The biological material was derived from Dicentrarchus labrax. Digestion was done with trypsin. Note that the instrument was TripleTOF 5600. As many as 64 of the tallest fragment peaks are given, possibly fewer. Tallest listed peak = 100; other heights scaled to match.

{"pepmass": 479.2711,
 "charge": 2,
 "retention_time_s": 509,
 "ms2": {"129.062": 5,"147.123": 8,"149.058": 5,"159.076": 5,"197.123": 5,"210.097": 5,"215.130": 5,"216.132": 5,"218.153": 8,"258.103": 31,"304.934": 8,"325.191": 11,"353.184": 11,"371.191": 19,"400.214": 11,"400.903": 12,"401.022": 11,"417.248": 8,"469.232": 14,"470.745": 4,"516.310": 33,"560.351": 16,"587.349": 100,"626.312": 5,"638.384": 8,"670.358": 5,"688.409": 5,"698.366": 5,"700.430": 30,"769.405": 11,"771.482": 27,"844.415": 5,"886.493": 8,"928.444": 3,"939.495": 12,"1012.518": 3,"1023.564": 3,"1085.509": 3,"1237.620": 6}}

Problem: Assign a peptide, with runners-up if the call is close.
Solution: ADAIAVQAAK
Reliability: 99%

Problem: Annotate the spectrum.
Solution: a2 = 159.076; y2 = 218.153; b3 = 258.103; b4-H2O = 353.184; b4 = 371.191; y4-NH3 = 400.214; y4 = 417.248; y5 = 516.310; y6 = 587.349; y7 = 700.430; y8 = 771.482; y9 = 886.493

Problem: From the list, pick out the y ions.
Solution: y2, y4, y5, y6, y7, y8 and y9.

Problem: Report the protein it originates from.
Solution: Nebulin (NEB, A0A8C4F3W3), residues 1965 to 1974.